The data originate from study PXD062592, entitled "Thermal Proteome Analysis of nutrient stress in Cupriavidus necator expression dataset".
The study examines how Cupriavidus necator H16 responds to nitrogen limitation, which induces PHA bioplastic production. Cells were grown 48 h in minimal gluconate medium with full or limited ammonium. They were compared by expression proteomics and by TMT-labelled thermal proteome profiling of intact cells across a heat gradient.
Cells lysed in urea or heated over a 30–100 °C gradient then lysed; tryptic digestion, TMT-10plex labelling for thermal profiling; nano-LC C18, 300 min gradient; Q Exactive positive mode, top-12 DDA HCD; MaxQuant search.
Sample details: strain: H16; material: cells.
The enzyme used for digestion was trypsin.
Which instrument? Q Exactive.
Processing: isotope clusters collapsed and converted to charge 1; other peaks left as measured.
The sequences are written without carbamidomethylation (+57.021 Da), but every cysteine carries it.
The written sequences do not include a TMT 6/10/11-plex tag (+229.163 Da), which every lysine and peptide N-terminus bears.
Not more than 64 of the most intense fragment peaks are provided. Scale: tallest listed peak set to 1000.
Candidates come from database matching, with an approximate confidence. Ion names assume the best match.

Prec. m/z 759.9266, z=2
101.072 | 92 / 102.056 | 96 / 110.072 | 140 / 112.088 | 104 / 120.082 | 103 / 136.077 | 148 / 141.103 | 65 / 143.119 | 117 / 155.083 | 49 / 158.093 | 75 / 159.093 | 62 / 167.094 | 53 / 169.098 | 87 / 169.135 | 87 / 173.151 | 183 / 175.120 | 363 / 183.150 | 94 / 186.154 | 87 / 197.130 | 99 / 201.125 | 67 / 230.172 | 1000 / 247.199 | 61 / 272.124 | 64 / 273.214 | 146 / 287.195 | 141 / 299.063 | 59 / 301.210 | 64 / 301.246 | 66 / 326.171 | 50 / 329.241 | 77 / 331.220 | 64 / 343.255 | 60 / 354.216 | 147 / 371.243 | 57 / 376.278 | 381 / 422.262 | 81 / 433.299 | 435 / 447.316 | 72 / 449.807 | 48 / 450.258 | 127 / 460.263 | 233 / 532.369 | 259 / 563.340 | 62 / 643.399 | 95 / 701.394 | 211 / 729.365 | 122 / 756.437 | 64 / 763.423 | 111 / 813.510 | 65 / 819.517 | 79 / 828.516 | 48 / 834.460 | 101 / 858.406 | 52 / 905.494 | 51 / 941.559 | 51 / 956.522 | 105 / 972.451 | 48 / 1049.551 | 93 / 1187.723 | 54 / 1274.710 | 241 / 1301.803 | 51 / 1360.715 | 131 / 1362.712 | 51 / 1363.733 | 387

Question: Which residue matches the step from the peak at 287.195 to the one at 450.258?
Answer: The gap is 163.063, which matches tyrosine (Y), residue mass 163.063.

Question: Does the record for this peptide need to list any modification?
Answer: No.

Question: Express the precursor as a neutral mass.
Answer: The expression (m/z − 1.00728) × 2 evaluates to 1517.839 Da.

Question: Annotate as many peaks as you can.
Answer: 102.056 [immonium E], 112.088 [immonium R-17], 136.077 [immonium Y], 158.093 [y1-17], 175.120 [y1], 230.172 [whole tag], 272.124 [internal AEA], 287.195 [b1], 354.216 [y3-17], 371.243 [y3], 422.262 [a2], 450.258 [b2], 563.340 [b3], 756.437 [y8], 763.423 [b5], 834.460 [b6], 905.494 [b7], 956.522 [y10], 1049.551 [b9]

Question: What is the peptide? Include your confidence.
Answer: GYLAEAASGVPVR, probability 99%

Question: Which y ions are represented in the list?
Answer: y1, y3, y8 and y10.

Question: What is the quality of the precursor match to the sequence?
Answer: The calculated m/z is 759.9275, so the error is -1.2 ppm.

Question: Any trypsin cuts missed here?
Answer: No.

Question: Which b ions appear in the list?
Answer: b1, b2, b3, b5, b6, b7 and b9.